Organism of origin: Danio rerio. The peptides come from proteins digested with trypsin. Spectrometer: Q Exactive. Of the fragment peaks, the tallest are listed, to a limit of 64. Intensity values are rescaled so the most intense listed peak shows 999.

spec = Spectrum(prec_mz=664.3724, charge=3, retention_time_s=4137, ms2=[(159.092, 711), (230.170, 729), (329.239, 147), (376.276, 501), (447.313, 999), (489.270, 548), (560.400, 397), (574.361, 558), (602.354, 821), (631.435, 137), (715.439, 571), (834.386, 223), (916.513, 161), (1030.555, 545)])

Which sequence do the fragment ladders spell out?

The precursor sits at m/z 664.3724 with charge 3+, so the neutral mass is 1990.095 Da.

y-ion ladder, read starting at the C-terminus, from H2O plus a proton (19.018):
y1 376.276: +357.258 = K(+229.16)
y2 447.313: +71.037 = A
y3 560.400: +113.087 = L/I
y4 631.435: +71.035 = A
Last y -> MH+ (whole peptide): 1359.67 = residues left unassigned

b-ion ladder, read starting at the N-terminus, from a single proton (1.007):
b1 329.239: +328.232 = V with the terminal +229.16
b2 489.270: +160.031 = C(+57.02)
b3 602.354: +113.084 = L/I
b4 715.439: +113.085 = L/I
b ion 916.513: +201.074 = a gap, perhaps N + S
b ion 1030.555: +114.042 = N

Joining the ladders at b 1030.555 and y 631.435: 330.12 = residues left unassigned

That gives (tmt)-VC(cam)LL<201.074>N<330.12>ALAK(tmt); these steps do not settle the rest. L stands for leucine or isoleucine, which have the same mass.

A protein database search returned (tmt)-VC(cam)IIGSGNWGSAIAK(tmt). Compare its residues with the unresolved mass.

- GSG: calculated 201.075, observed 201.074
- WGS: calculated 330.133, observed 330.12
Calculated mass 1990.108 Da; observed 1990.095 Da.

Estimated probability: 0.99
Fragment annotation:
159.092	immonium W
230.170	tag ion
329.239	b1
376.276	y1
447.313	y2
489.270	b2
560.400	y3
574.361	a3
602.354	b3
631.435	y4
715.439	b4
916.513	b7
1030.555	b8